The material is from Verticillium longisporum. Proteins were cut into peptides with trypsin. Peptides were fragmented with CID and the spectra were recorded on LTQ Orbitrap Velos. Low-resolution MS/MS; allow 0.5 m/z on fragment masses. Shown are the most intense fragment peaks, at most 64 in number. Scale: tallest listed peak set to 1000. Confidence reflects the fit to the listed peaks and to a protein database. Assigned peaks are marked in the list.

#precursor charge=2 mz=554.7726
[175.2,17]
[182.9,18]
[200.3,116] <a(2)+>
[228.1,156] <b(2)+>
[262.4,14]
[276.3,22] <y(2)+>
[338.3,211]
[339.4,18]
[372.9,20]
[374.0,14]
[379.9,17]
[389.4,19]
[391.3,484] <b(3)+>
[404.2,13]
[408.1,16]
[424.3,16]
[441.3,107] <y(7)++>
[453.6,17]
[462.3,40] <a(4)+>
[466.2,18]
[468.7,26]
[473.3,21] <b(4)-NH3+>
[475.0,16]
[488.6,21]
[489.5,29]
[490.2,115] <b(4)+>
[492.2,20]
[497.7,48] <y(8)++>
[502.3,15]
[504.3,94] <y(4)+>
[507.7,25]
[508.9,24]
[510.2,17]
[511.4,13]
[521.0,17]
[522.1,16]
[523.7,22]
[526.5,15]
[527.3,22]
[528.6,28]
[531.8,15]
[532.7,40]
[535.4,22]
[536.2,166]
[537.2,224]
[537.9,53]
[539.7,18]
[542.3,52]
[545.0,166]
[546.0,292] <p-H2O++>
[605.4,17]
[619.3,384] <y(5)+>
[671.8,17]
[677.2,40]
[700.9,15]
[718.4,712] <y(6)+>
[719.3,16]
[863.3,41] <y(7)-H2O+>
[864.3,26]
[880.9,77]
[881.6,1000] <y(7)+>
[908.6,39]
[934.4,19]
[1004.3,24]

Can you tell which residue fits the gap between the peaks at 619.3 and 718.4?
The residue mass of valine (V) is 99.1, which matches the gap of 99.1.

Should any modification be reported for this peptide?
No modification to report.

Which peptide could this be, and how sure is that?
NLYVDNNTR
Match confidence: 0.99

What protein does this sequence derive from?
ubiquitinyl hydrolase 1 (BN1708_008936, A0A0G4N991), residues 199 to 207 (other genes whose proteins hold it: 2).